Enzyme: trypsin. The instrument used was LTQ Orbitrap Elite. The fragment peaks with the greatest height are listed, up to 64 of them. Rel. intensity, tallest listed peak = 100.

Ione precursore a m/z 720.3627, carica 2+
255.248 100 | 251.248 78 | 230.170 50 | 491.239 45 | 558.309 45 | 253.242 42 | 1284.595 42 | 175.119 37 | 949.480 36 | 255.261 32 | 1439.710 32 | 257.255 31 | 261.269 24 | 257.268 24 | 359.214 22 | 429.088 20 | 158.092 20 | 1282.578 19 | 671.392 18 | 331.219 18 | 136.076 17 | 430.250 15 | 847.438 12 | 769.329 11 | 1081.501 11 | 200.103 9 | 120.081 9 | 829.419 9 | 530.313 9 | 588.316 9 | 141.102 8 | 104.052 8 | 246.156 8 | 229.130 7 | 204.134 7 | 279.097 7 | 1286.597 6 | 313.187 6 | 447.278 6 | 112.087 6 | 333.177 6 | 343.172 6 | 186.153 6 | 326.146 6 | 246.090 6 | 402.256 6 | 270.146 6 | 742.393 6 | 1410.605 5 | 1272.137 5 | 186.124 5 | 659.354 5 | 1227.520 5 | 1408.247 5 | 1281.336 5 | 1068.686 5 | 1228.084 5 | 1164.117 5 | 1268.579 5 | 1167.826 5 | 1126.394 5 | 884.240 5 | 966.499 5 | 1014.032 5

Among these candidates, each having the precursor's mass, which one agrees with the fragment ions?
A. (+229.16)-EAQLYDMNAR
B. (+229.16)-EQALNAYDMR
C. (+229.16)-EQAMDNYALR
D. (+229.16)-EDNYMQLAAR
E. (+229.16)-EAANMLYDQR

A
Matched b and y ions by option: 10 for A, 6 for B, 4 for C, 5 for D and 4 for E.

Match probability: 0.99
What each peak is: 175.119 y1; 246.156 y2; 491.239 y4; 769.329 y6; 1081.501 y9; 359.214 b1; 430.250 b2; 558.309 b3; 671.392 b4; 949.480 b6; 158.092 y1-NH3; 229.130 y2-NH3; 343.172 y3-NH3; 331.219 a1; 402.256 a2; 530.313 a3; 1439.710 parent; 313.187 int AQL; 104.052 M immonium; 112.087 R-NH3 immonium; 136.076 Y immonium; 230.170 whole tag